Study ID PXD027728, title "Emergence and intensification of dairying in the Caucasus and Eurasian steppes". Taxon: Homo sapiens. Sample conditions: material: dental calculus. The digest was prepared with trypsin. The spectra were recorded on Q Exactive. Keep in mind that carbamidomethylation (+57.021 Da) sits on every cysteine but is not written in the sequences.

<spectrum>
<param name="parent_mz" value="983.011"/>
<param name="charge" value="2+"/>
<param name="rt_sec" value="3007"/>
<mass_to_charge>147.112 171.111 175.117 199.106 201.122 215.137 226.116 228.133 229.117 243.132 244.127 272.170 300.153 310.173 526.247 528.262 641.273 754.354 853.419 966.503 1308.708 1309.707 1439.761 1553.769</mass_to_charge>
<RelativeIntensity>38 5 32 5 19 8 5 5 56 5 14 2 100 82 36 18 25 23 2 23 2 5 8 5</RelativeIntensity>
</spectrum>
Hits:
1. IDALN(+0.98)EN(+0.98)KVLVLDTDYK: good
2. IDALN(+0.98)ENKVLVLDTDYK at M+1: speculative
PTMs: deamidation on N5 and deamidation on N7
Calculated monoisotopic mass: 1963.9990 Da
Cleavages seen: 10 of 16
Source protein: Beta-lactoglobulin (LGB, P02754)
Position in protein: 100-116
Neutral mass: 1964.007 Da
Order taken from the database: I1-D2, L4-N5, E6-V9, T14-D15
Annotated peaks (best match):
147.112,y1
201.122,a2
229.117,b2
244.127,N(+0.98)K internal
300.153,b3
310.173,y2
526.247,y4
528.262,b5
641.273,y5
754.354,y6
853.419,y7
966.503,y8
1439.761,b13